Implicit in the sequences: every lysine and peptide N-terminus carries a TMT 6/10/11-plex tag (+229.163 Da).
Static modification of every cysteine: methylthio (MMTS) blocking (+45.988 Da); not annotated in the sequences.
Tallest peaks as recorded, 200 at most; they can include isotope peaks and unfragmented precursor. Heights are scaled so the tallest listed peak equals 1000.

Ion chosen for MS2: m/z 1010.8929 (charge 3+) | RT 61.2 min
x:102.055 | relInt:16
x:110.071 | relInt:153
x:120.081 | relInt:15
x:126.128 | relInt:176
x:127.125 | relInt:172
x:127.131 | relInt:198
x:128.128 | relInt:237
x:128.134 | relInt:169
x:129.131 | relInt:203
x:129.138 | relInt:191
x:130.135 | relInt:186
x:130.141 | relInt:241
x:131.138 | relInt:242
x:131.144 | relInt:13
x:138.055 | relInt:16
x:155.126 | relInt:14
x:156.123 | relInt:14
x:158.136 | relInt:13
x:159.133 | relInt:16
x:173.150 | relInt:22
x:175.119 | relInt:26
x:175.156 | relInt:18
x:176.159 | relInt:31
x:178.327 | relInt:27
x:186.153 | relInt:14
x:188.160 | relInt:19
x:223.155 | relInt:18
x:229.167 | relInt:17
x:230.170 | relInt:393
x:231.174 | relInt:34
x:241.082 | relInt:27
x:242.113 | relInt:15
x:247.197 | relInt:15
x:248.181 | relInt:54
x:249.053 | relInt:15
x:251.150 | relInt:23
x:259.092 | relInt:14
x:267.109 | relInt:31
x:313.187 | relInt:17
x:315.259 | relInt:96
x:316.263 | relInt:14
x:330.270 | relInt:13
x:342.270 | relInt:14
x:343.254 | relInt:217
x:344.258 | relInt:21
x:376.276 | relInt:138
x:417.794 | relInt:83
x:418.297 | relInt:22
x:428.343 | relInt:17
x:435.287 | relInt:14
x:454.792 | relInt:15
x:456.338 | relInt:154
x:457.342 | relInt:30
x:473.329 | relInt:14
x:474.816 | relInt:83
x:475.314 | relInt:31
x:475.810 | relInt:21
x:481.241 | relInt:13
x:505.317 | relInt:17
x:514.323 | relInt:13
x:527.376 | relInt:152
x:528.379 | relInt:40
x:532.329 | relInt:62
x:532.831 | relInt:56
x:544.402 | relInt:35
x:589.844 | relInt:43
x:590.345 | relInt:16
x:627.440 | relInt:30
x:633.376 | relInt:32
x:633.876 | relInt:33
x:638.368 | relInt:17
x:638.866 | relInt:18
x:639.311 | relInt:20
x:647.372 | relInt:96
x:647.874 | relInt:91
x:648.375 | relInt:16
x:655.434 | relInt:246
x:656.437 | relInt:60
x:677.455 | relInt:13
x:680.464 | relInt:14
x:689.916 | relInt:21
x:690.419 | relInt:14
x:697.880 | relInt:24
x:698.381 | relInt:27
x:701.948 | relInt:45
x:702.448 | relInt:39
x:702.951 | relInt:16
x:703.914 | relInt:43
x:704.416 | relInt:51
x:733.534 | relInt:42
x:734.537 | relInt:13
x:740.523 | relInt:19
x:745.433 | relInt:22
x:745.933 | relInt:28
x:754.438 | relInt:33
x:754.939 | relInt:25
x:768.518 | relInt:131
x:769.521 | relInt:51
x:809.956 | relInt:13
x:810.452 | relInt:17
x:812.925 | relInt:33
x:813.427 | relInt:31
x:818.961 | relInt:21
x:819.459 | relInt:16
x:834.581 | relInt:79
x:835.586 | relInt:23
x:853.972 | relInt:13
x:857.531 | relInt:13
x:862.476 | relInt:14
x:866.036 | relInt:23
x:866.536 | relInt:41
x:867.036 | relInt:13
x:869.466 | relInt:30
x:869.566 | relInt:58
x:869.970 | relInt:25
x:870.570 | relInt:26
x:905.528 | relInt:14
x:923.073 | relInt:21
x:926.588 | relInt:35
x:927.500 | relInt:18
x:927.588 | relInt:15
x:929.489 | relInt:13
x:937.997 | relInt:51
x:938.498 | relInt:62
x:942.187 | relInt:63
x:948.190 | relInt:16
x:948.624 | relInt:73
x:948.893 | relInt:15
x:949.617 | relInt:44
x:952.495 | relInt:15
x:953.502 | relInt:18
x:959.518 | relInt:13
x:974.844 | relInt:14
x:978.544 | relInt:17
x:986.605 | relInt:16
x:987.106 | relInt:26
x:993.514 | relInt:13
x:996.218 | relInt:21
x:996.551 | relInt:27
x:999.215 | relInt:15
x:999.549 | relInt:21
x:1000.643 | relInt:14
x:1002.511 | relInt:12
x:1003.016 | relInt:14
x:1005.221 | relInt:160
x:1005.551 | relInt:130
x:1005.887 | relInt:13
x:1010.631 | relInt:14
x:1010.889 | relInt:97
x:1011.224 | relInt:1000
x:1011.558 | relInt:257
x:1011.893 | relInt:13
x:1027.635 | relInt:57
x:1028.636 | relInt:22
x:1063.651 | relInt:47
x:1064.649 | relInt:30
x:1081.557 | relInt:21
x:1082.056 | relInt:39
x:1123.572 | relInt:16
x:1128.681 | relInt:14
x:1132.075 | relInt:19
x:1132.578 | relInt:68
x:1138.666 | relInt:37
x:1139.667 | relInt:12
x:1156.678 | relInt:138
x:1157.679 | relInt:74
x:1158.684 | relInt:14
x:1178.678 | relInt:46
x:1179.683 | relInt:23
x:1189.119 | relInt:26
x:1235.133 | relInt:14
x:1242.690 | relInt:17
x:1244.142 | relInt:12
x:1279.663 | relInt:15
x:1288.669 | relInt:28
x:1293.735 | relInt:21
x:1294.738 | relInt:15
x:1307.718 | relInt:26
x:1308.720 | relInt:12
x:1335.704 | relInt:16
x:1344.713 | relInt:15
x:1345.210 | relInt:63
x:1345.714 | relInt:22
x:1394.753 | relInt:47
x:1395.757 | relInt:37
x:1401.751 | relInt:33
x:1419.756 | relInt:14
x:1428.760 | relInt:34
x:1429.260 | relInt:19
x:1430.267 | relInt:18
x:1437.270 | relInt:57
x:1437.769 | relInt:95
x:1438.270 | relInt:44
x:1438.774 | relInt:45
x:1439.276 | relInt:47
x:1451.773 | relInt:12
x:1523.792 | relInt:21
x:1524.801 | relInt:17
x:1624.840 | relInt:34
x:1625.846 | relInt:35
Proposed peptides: {"ILAQITGTEHLTESEN(deam)DNTKK": "99%"}
Calculated monoisotopic mass: 3029.6489 Da
Precursor mass error: +2.6 ppm
Share of listed intensity explained: 69%
Bond coverage: 20 of 20
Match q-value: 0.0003
Species: Mus musculus
Measured neutral mass: 3029.657 Da
Stretches of unproven order: none
Fragment assignments: 102.055 [imm. E] | 110.071 [imm. H] | 126.128 [reporter] | 127.125 [reporter] | 127.131 [reporter] | 128.128 [reporter] | 128.134 [reporter] | 129.131 [reporter] | 129.138 [reporter] | 130.135 [reporter] | 130.141 [reporter] | 131.138 [reporter] | 131.144 [reporter] | 223.155 [int(HL-CO)] | 230.170 [cleaved tag] | 231.174 [cleaved tag+i] | 251.150 [int(HL)] | 267.109 [int(EH)] | 313.187 [int(LAQ)] | 315.259 [a1] | 316.263 [a1+i] | 343.254 [b1] | 344.258 [b1+i] | 376.276 [y1] | 417.794 [y3²⁺] | 418.297 [y3²⁺+i] | 428.343 [a2] | 456.338 [b2] | 457.342 [b2+i] | 474.816 [y4²⁺] | 475.314 [y4²⁺+i] | 481.241 [int(TEHL)] | 527.376 [b3] | 528.379 [b3+i] | 532.329 [y5²⁺] | 532.831 [y5²⁺+i] | 589.844 [y6²⁺] | 590.345 [y6²⁺+i] | 627.440 [a4] | 638.368 [b10-H2O²⁺] | 638.866 [b10-H2O²⁺+i] | 647.372 [b10²⁺] | 647.874 [b10²⁺+i] | 648.375 [b10²⁺+2i] | 655.434 [b4] | 656.437 [b4+i] | 697.880 [y8²⁺] | 698.381 [y8²⁺+i] | 703.914 [b11²⁺] | 704.416 [b11²⁺+i] | 733.534 [y2] | 734.537 [y2+i] | 740.523 [a5] | 745.433 [b12-H2O²⁺] | 745.933 [b12-H2O²⁺+i] | 754.438 [b12²⁺] | 754.939 [b12²⁺+i] | 768.518 [b5] | 769.521 [b5+i] | 809.956 [b13-H2O²⁺] | 810.452 [b13-NH3²⁺] | 812.925 [y10²⁺] | 813.427 [y10²⁺+i] | 818.961 [b13²⁺] | 819.459 [b13²⁺+i] | 834.581 [y3] | 835.586 [y3+i] | 862.476 [b14²⁺] | 869.466 [y11²⁺] | 869.566 [b6] | 869.970 [y11²⁺+i] | 870.570 [b6+i] | 926.588 [b7] | 927.588 [b7+i] | 929.489 [y12-NH3²⁺] | 937.997 [y12²⁺] | 938.498 [y12²⁺+i] | 948.624 [y4] | 993.514 [y13-H2O²⁺] | 1002.511 [y13²⁺] | 1003.016 [y13²⁺+i] | 1005.221 [prec-NH3³⁺] | 1005.551 [prec-NH3³⁺+i] | 1005.887 [prec-NH3³⁺+2i] | 1010.889 [prec³⁺] | 1027.635 [b8] | 1028.636 [b8+i] | 1063.651 [y5] | 1064.649 [y5+i] | 1081.557 [y15²⁺] | 1082.056 [y15²⁺+i] | 1123.572 [y16-NH3²⁺] | 1128.681 [a9] | 1132.075 [y16²⁺] | 1138.666 [b9-H2O] | 1139.667 [b9-H2O+i] | 1156.678 [b9] | 1157.679 [b9+i] | 1158.684 [b9+2i] | 1178.678 [y6] | 1179.683 [y6+i] | 1244.142 [y18-NH3²⁺] | 1279.663 [y19-NH3²⁺] | 1293.735 [b10] | 1294.738 [b10+i] | 1307.718 [y7] | 1308.720 [y7+i] | 1335.704 [y20-H2O²⁺] | 1344.713 [y20²⁺] | 1394.753 [y8] | 1395.757 [y8+i] | 1523.792 [y9] | 1524.801 [y9+i] | 1624.840 [y10] | 1625.846 [y10+i]

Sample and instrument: The specimen is from Mus musculus. The sample: strain: C57BL/6J; material: quadriceps muscle; extract: TiO2 phosphopeptide enrichment (acetyl-lysine flow-through); sex: male; mixed groups: young, aged, aged + Corylin, pooled reference. The sample was digested using trypsin. For these measurements the instrument was Orbitrap Fusion Lumos.